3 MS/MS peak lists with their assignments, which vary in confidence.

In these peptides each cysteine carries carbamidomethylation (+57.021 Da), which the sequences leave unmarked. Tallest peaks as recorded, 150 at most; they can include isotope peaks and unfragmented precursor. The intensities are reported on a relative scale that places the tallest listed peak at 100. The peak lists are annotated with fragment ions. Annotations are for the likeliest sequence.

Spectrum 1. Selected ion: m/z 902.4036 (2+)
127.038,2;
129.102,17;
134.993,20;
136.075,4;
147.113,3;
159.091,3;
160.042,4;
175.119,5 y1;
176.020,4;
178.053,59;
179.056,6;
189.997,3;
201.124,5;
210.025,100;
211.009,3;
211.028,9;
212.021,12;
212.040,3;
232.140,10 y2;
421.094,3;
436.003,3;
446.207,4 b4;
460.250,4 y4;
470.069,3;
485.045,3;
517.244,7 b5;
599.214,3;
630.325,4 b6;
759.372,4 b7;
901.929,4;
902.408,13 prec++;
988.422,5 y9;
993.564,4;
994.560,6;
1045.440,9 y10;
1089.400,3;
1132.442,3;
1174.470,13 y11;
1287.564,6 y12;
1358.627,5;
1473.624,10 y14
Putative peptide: AMKDAIEGMN(-17.03)GQDLDGR (45%); alternatively AMKDAIEGMNGQ(-17.03)DLDGR (25%)
The peaks do not settle the modification site.

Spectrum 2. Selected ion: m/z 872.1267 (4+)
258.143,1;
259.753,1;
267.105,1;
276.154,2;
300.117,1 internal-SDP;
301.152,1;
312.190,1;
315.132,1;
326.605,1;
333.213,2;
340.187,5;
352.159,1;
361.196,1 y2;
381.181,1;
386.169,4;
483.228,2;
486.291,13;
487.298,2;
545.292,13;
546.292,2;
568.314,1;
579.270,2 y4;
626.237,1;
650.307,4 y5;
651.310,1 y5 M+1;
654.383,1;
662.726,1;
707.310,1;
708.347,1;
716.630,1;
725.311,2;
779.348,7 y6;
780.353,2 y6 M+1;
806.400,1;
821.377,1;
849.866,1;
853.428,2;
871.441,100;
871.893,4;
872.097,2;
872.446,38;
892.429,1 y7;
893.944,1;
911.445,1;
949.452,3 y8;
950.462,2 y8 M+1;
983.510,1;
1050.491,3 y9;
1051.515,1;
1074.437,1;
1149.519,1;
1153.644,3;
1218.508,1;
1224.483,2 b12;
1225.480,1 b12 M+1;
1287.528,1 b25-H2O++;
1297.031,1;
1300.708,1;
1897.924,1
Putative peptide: YGGAGEDESRSDPSHEWSAQGTETGIEASMWR via the M+2 peak (80%); alternatively YGGAGEDESRSDPSHEWSAQ(+0.98)GTETGIEASMWR via the M+1 peak (5%)
The extra dalton could be deamidation or an isotope peak.

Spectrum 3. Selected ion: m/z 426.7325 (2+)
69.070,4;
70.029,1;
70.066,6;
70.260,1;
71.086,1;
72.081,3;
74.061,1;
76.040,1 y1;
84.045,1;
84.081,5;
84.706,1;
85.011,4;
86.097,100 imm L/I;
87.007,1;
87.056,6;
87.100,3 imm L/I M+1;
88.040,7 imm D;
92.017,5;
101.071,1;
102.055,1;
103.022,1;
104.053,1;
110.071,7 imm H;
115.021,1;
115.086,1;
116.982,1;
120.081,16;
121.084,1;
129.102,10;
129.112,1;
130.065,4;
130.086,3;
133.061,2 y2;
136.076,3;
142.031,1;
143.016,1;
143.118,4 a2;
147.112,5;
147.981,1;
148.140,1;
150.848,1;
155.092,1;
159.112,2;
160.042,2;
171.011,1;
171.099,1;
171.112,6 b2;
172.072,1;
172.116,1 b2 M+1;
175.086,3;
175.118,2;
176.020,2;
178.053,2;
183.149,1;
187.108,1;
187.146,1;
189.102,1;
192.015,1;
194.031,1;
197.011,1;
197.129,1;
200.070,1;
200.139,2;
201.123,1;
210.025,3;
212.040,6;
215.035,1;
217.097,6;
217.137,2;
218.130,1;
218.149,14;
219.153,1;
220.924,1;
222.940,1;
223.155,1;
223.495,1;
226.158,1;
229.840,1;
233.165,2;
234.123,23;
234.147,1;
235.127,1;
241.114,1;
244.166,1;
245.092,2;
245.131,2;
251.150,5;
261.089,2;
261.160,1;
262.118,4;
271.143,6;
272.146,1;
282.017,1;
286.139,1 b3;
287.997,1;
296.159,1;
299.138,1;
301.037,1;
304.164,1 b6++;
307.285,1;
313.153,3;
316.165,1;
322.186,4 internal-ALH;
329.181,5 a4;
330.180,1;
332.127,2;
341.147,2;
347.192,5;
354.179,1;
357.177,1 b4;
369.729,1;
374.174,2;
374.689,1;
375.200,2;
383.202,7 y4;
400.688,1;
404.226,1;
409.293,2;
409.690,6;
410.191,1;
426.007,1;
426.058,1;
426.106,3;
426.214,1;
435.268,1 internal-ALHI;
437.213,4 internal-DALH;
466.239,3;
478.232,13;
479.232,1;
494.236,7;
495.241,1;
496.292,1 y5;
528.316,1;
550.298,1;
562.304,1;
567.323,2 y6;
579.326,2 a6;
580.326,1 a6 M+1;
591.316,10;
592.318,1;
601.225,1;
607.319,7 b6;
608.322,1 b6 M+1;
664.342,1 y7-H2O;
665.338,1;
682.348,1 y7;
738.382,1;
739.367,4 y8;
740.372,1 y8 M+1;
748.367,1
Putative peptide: IGDALHIGG (70%)

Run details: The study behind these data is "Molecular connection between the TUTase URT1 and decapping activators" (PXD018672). Derived from Arabidopsis thaliana. Protein digestion was performed with trypsin.